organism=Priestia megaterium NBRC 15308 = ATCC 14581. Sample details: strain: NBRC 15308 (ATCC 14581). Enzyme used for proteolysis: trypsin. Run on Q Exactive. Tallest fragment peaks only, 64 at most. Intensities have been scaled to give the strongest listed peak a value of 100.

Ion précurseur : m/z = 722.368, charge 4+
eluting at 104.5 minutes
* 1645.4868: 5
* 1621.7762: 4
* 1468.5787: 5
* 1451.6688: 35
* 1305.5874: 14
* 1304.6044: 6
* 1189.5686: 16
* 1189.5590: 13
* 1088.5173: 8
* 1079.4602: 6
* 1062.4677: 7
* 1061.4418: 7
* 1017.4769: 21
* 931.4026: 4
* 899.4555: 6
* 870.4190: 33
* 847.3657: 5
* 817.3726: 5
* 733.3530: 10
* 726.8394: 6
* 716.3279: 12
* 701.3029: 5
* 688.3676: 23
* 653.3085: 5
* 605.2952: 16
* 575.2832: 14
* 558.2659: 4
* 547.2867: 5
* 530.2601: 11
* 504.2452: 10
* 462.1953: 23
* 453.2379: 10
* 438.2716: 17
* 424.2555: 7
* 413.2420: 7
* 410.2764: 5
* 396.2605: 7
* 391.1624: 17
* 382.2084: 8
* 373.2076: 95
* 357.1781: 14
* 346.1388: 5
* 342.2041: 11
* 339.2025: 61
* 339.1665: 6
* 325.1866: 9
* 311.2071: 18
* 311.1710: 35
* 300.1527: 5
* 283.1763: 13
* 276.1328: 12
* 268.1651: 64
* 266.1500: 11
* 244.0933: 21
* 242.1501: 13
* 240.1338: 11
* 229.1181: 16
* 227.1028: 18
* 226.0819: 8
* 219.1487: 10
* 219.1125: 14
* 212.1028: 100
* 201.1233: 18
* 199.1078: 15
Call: AFQDILPNVPAVAVFDTAFHQTMPEK [0.99]
Chemical formula: C133H200N32O38S
Calculated mass: 2885.4422 Da
Explained intensity: 60%
Backbone bonds with an ion: 16 of 25
Peak identities:
373.21,y3
268.17,int(VPA)
339.20,int(PAVA)
1451.67,y12
311.17,int(PNV)
870.42,y7
688.37,b6
462.20,b4
1017.48,y8
438.27,int(ILPN)
391.16,int(FQD)
1189.57,y10
605.30,y5
219.11,b2
575.28,b5
357.18,int(QDI)
242.15,int(AVA)
716.33,y6-NH3
342.20,int(DIL)
504.25,y4
733.35,y6
325.19,int(LPN)
382.21,int(NVPA)
1088.52,y9
424.26,int(LPNV)
899.46,b8
1304.60,y11
547.29,a5
558.27,b5-NH3
1621.78,y14